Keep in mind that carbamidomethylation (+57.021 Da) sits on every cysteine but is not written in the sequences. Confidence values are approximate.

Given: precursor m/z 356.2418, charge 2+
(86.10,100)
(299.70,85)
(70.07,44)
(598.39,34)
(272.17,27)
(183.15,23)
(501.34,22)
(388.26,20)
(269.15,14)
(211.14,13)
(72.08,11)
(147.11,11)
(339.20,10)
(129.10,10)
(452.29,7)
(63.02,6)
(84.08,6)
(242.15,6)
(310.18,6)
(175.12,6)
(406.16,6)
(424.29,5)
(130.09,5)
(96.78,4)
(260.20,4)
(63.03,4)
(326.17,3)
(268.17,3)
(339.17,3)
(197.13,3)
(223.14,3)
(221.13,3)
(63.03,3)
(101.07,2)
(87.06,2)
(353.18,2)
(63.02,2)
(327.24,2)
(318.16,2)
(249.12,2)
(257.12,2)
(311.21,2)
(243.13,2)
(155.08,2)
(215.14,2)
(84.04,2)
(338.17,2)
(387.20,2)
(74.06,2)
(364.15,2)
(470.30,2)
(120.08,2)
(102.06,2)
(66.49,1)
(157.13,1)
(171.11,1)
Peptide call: LPLGALK
How sure: 99%
Modified residues: none; Formula: C34H62N8O8; Monoisotopic mass: 710.4691 Da; Precursor error: -0.0 ppm; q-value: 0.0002; Precursor neutral mass: 710.469 Da; Order taken from the database: G4-A5
Peak identities:
- 70.07: imm. P
- 84.08: imm. K-17
- 86.10: imm. L/I
- 129.10: y1-18
- 130.09: y1-17
- 147.11: y1
- 171.11: int LG
- 183.15: a2
- 211.14: b2
- 242.15: int LGA
- 260.20: y2
- 268.17: int PLG
- 299.70: y6^2
- 339.20: int PLGA
- 388.26: y4
- 424.29: a5
- 452.29: b5
- 501.34: y5
- 598.39: y6

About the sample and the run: The proteins underwent trypsin digestion. The spectra come from Q Exactive, and fragmentation was by HCD.